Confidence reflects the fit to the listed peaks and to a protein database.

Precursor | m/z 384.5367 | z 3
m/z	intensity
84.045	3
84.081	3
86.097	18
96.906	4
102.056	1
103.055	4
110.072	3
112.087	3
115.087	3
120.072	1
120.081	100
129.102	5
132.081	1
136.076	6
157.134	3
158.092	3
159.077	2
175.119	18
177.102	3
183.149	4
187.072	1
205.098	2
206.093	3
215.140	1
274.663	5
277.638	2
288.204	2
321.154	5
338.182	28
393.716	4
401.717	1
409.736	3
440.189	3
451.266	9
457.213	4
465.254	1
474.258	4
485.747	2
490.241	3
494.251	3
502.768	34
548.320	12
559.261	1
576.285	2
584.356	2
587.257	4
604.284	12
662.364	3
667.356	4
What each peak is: 175.12 = y1 | 338.18 = y2 | 451.27 = y3 | 548.32 = y4 | 274.66 = y4++ | 662.36 = y5 | 409.74 = y6++ | 474.26 = y7++ | 502.77 = y8++ | 205.10 = b2 | 490.24 = b4 | 604.28 = b5 | 158.09 = y1-NH3 | 321.15 = y2-NH3 | 465.25 = y7-H2O++ | 494.25 = y8-NH3++ | 587.26 = b5-NH3 | 177.10 = a2 | 159.08 = GE-CO internal | 187.07 = GE internal | 457.21 = GERN internal | 84.05 = Imm-E-H2O | 86.10 = Imm-L/I | 102.06 = Imm-E | 112.09 = Imm-R-NH3 | 120.08 = Imm-F | 136.08 = Imm-Y
Interpretation: FGERNPIYR
P(correct): 0.99
Other possibilities: none
PTMs: none | Chemical formula: C52H78N16O14 | Calculated monoisotopic mass: 1150.5883 Da | Precursor error: -0.1 ppm | Share of listed intensity explained: 83% | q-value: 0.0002 | Precursor neutral mass: 1150.588 Da

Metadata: The sample was sourced from Phormidium sp. OSCR. Sample details: material: cell pellet; treatment: 13C-bicarbonate (2% 13C); setting: stirred photobioreactor, 16:8 h light:dark. Protein digestion was performed with trypsin. The fragmentation method was HCD, and the measurements were made on Q Exactive.